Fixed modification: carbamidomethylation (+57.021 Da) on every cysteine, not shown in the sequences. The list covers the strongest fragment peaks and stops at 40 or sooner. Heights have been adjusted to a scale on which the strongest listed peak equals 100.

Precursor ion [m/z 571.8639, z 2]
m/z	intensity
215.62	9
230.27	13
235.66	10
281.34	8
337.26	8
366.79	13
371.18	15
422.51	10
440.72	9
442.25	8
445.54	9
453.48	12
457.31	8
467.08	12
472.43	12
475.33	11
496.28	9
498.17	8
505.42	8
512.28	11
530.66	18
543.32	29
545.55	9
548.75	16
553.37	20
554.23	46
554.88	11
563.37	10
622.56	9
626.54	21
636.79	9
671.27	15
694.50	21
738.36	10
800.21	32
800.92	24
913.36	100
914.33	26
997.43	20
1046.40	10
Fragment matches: [(671.27, "y6"), (800.21, "y7"), (913.36, "y8"), (457.31, "y8 2+"), (230.27, "b2"), (472.43, "b4"), (442.25, "b8 2+"), (914.33, "y8 13C")]
Match: TKLEIANILK, 90%
Modifications: none | Error: +5.4 ppm | Bonds covered: 4 of 9 | Source protein: Small ribosomal subunit protein uS8 (rpsH, A0A2T5IPA9) | Position in protein: 32-41 | Neutral mass: 1141.713 Da

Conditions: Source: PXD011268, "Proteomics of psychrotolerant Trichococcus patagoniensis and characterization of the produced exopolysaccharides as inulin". The sample originates from Trichococcus patagoniensis. Experimental condition: strain: DSM 18806T; material: cells; treatment: growth at 0 °C; extract: French press lysate, in-gel tryptic digest; fraction: gel slice d. Digestion of the proteins employed trypsin. Recorded with CID fragmentation (instrument: LTQ Orbitrap). MS2 resolution: low (0.5 m/z tolerance).